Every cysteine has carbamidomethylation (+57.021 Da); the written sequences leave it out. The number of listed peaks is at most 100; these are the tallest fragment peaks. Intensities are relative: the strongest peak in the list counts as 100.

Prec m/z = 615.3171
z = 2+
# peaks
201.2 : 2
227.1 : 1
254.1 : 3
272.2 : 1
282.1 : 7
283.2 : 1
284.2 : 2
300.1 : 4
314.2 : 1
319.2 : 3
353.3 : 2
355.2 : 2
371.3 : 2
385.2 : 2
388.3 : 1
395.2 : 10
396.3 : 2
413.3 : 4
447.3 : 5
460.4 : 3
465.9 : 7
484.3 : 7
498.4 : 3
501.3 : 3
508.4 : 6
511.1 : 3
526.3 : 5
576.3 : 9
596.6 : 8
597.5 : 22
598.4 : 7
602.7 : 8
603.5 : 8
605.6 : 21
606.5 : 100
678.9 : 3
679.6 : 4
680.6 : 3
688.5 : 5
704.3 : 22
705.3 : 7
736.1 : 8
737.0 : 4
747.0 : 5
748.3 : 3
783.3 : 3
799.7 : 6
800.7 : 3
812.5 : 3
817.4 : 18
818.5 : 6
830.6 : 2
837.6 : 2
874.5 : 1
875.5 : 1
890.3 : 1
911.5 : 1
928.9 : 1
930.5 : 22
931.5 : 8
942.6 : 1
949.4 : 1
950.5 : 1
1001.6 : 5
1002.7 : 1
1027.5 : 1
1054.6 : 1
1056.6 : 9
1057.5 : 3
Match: (+42.01)-WALLQEQGSR (prob. 80%); alternatively other (prob. 20%)
Measured neutral mass: 1228.620 Da
Assigned peaks: {"b2-H2O": 282.1, "b2": 300.1, "y3": 319.2, "b3-H2O": 395.2, "b3-H2O M+1": 396.3, "b3": 413.3, "y4": 447.3, "y8++": 465.9, "a4": 498.4, "y9++": 501.3, "b4-H2O": 508.4, "b4": 526.3, "y5": 576.3, "p-H2O++": 606.5, "y6": 704.3, "y6 M+1": 705.3, "b6": 783.3, "y7": 817.4, "y7 M+1": 818.5, "b7": 911.5, "y8": 930.5, "y8 M+1": 931.5, "y9": 1001.6, "y9 M+1": 1002.7}

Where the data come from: enzyme=trypsin. MS used: LTQ Orbitrap Velos. Expect fragment mass errors of up to 0.5 m/z.